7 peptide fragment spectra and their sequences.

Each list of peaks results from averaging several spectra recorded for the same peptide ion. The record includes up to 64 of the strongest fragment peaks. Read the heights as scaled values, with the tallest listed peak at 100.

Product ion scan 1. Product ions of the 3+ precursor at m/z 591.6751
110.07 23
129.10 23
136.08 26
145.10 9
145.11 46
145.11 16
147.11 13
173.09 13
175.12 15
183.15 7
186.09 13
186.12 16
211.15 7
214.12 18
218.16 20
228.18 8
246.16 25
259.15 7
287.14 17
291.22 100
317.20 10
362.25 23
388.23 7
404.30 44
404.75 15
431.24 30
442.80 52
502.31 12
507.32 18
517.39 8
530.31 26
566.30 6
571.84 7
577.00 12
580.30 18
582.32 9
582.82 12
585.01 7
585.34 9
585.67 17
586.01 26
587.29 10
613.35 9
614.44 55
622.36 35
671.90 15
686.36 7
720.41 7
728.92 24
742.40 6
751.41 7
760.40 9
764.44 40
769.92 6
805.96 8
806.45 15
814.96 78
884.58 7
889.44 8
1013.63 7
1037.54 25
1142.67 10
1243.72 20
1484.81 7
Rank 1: (+144.10)-TANVTEENRPIIK(+144.10) - high, 99%
Share of listed intensity explained: 64% | Bonds covered: 11 of 12
Assigned peaks: y1 at 291.22; y4 at 614.44; y6^2 at 442.80; intact tag at 145.11; y2 at 404.30; y12^2 at 764.44; y9^2 at 622.36; b3 at 431.24; precursor-NH3^3 at 586.01; b4 at 530.31; b1 at 246.16; y11^2 at 728.92; a1 at 218.16; y9 at 1243.72; int(NV) at 214.12; b9^2 at 580.30; y7^2 at 507.32; precursor-H2O^3 at 585.67; int(NV-CO) at 186.12; y10^2 at 671.90; int(AN) at 186.09; a4 at 502.31; b2 at 317.20; y8 at 1142.67; b5-H2O at 613.35; b6 at 760.40; b7 at 889.44; y3 at 517.39; int(PI-CO) at 183.15; y8^2 at 571.84; y7 at 1013.63; y6 at 884.58; int(PI) at 211.15; y11-NH3^2 at 720.41

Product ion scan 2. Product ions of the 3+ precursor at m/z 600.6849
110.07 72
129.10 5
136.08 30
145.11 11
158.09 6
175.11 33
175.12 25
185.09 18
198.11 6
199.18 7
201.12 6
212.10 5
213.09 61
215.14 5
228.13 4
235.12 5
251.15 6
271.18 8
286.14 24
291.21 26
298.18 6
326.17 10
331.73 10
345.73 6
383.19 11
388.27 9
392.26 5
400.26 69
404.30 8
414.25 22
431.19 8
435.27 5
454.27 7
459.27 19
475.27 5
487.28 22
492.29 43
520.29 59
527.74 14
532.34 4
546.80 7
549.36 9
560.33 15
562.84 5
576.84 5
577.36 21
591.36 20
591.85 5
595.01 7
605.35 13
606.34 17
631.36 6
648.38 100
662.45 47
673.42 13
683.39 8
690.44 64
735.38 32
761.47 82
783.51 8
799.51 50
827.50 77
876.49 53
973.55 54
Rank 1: (+144.10)-RLYLHPDIGVGFLR - high, 99%
Share of listed intensity explained: 78% | Bonds covered: 10 of 13
Assigned peaks: y6 at 648.38; y7 at 761.47; b5 at 827.50; imm. H at 110.07; b4 at 690.44; int(PD) at 213.09; b7^2 at 520.29; y9 at 973.55; y8 at 876.49; a5 at 799.51; a4 at 662.45; y4 at 492.29; imm. Y at 136.08; y1 at 175.12; int(DIG) at 286.14; b5^2 at 414.25; y9^2 at 487.28; b3 at 577.36; y5 at 591.36; int(PD-CO) at 185.09; b3-NH3 at 560.33; b9^2 at 605.35; b4-NH3 at 673.42; int(PDIG) at 383.19; intact tag at 145.11; int(PDI) at 326.17; a3 at 549.36; y2-NH3 at 271.18; b11^2 at 683.39; b6-NH3^2 at 454.27; y10-H2O^2 at 546.80; precursor-NH3^3 at 595.01; b4^2 at 345.73; y1-NH3 at 158.09; int(LH) at 251.15; y6-NH3 at 631.36; y4-NH3 at 475.27; y3 at 435.27; b8^2 at 576.84; int(HP) at 235.12

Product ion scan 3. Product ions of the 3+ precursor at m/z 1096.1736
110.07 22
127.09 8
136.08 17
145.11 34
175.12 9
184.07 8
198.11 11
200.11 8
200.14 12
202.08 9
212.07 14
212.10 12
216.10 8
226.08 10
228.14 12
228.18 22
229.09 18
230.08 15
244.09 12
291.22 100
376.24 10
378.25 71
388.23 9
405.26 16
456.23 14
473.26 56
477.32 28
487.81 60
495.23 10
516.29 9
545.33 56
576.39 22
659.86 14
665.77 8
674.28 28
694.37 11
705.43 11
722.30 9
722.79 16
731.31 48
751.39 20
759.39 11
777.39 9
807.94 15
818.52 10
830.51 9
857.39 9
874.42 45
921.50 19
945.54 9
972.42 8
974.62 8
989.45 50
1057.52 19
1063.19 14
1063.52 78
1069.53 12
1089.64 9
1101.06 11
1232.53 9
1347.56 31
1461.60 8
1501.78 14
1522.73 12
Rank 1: (+144.10)-RGDATNDDNEDNIINS(+79.97)NDDRLEVVSK(+144.10) - high, 99%
Share of listed intensity explained: 78% | Bonds covered: 16 of 25
Assigned peaks: y1 at 291.22; precursor-H3PO4^3 at 1063.52; y2 at 378.25; y7^2 at 487.81; y8^2 at 545.33; b3 at 473.26; b8 at 989.45; b12^2 at 731.31; b7 at 874.42; intact tag at 145.11; b11 at 1347.56; b11^2 at 674.28; y3 at 477.32; y4 at 576.39; y12-H3PO4^2 at 751.39; y15-H3PO4^2 at 921.50; b12-NH3^2 at 722.79; y13-H3PO4^2 at 807.94; int(ND) at 230.08; y12-H3PO4 at 1501.78; y10^2 at 659.86; b3-NH3 at 456.23; int(NE) at 244.09; int(NI-CO) at 200.14; int(NI) at 228.14; y5 at 705.43; y11-H3PO4^2 at 694.37; b6 at 759.39; int(NE-H2O) at 226.08; b8^2 at 495.23; y6 at 818.52; b12-H2O^2 at 722.30; b10 at 1232.53; b7-NH3 at 857.39; int(ND-CO) at 202.08; y8 at 1089.64; b8-NH3 at 972.42; b12 at 1461.60; y7 at 974.62; b11-NH3^2 at 665.77; int(TN) at 216.10

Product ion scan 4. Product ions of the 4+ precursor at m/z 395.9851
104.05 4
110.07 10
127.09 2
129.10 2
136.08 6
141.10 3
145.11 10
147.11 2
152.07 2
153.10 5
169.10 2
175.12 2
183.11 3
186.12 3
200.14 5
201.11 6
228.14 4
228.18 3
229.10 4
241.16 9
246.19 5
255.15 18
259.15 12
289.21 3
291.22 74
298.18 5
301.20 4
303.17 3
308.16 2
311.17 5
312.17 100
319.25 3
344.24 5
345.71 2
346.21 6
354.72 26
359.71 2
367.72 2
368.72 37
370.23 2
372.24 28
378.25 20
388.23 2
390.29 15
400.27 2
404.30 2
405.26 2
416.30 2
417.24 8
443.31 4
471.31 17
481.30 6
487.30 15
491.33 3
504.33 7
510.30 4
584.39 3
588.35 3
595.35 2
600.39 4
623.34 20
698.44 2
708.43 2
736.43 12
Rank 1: (+144.10)-NLHNLPMLNVK(+144.10) - high, 99%
Share of listed intensity explained: 70% | Bonds covered: 9 of 10
Assigned peaks: b4^2 at 312.17; y1 at 291.22; b5^2 at 368.72; b2 at 372.24; b4 at 623.34; b3^2 at 255.15; y2 at 390.29; y3-NH3 at 487.30; b5 at 736.43; b1 at 259.15; imm. H at 110.07; intact tag at 145.11; b6^2 at 417.24; y3 at 504.33; a3 at 481.30; int(PM-CO) at 201.11; int(NL-CO) at 200.14; a2 at 344.24; y4-NH3 at 600.39; imm. M at 104.05; int(PM) at 229.10; int(NL) at 228.14; b4-H2O^2 at 303.17; a5 at 708.43; b5-H2O^2 at 359.71; a4 at 595.35

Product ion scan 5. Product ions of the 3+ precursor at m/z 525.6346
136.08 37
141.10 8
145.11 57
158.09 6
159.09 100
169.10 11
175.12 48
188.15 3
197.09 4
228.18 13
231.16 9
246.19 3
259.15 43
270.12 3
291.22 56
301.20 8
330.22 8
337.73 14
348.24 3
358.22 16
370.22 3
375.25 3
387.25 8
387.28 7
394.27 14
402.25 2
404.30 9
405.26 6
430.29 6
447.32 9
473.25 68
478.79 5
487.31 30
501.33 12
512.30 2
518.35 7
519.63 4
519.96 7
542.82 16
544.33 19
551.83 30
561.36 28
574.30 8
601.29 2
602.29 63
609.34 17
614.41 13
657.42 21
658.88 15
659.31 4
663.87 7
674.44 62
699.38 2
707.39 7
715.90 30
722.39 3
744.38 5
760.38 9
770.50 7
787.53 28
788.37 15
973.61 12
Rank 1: (+144.10)-NVDEWILNK(+144.10)R - high, 99%
Share of listed intensity explained: 74% | Bonds covered: 9 of 9
Assigned peaks: imm. W at 159.09; b3 at 473.25; b4 at 602.29; y4 at 674.44; intact tag at 145.11; y1 at 175.12; b1 at 259.15; y7^2 at 551.83; y6^2 at 487.31; y5 at 787.53; y3 at 561.36; y4-NH3 at 657.42; y3-NH3 at 544.33; y8^2 at 609.34; y7-H2O^2 at 542.82; b2 at 358.22; b5 at 788.37; y9^2 at 658.88; y5^2 at 394.27; y4^2 at 337.73; y6 at 973.61; a5 at 760.38; a1 at 231.16; y2 at 447.32; int(NK(+144.10)) at 387.25; a2 at 330.22; a4 at 574.30; y5-NH3 at 770.50; precursor-NH3^3 at 519.96; y2-NH3 at 430.29; y1-NH3 at 158.09; y6-NH3^2 at 478.79; precursor-H2O^3 at 519.63

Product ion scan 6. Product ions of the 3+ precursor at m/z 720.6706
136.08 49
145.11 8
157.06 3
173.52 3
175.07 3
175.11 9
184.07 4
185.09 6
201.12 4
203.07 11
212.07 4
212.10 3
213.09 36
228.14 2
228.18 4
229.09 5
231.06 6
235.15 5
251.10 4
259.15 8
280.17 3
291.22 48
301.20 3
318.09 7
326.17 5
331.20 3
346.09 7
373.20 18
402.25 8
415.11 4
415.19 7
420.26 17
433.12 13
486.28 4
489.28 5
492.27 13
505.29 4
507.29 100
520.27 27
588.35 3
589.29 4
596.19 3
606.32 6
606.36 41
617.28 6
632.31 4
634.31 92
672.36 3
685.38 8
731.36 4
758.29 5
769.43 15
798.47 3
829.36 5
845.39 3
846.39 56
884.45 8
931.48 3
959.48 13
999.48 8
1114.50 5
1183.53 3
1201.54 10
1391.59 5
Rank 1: (+144.10)-NNFNPDISDDDYVSEK(+144.10) - high, 99%
Share of listed intensity explained: 87% | Bonds covered: 15 of 15
Assigned peaks: y3 at 507.29; b4 at 634.31; b6 at 846.39; imm. Y at 136.08; y1 at 291.22; y4 at 606.36; int(PD) at 213.09; b3 at 520.27; b2 at 373.20; y2 at 420.26; y5 at 769.43; a3 at 492.27; int(SDDD) at 433.12; b7 at 959.48; int(SD) at 203.07; y9 at 1201.54; y2-H2O at 402.25; y6 at 884.45; intact tag at 145.11; b1 at 259.15; y7 at 999.48; int(DDD) at 346.09; int(SDD) at 318.09; int(PD-CO) at 185.09; a4 at 606.32; b4-NH3 at 617.28; int(DD) at 231.06; y3-H2O at 489.28; b6-NH3 at 829.36; b11 at 1391.59; y8 at 1114.50; int(PDI) at 326.17; b5 at 731.36; int(IS) at 201.12; int(SD-CO) at 175.07; y4-H2O at 588.35; int(NP) at 212.10; y9-H2O at 1183.53; a7 at 931.48

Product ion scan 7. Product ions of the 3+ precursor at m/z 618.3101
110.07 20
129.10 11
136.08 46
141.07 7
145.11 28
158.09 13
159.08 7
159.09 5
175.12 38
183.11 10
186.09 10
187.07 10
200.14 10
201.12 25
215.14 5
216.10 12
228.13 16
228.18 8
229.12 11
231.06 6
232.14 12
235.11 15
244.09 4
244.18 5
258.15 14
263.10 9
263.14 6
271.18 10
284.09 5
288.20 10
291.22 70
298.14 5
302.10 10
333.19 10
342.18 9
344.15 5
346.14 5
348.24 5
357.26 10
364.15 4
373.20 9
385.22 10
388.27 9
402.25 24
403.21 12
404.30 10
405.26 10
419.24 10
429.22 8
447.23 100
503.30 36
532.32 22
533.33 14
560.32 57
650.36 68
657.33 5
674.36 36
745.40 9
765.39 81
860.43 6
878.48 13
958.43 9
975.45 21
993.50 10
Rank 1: (+144.10)-STNLNADDIDFTNLR - high, 99%
Share of listed intensity explained: 74% | Bonds covered: 14 of 14
Assigned peaks: b3 at 447.23; y6 at 765.39; y5 at 650.36; b4 at 560.32; y1 at 175.12; y4 at 503.30; b5 at 674.36; intact tag at 145.11; int(DI-CO) at 201.12; y3 at 402.25; a4 at 532.32; b8 at 975.45; int(NL) at 228.13; int(DF-CO) at 235.11; a4 isotope at 533.33; y7 at 878.48; y1-NH3 at 158.09; int(TN) at 216.10; b1 at 232.14; int(DI) at 229.12; y2 at 288.20; int(ADD) at 302.10; y8 at 993.50; int(NL-CO) at 200.14; b2 at 333.19; y2-NH3 at 271.18; int(NA) at 186.09; y3-NH3 at 385.22; a3 at 419.24; int(AD) at 187.07; b8-NH3 at 958.43; int(DF) at 263.10; int(NLN) at 342.18; b6 at 745.40; b3-H2O at 429.22; int(AD-CO) at 159.08; int(DD) at 231.06; b7 at 860.43; b5-NH3 at 657.33; int(DFT-H2O) at 346.14; int(DDI) at 344.15; int(DFT) at 364.15

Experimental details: Organism: Plasmodium falciparum. The method of fragmentation was HCD.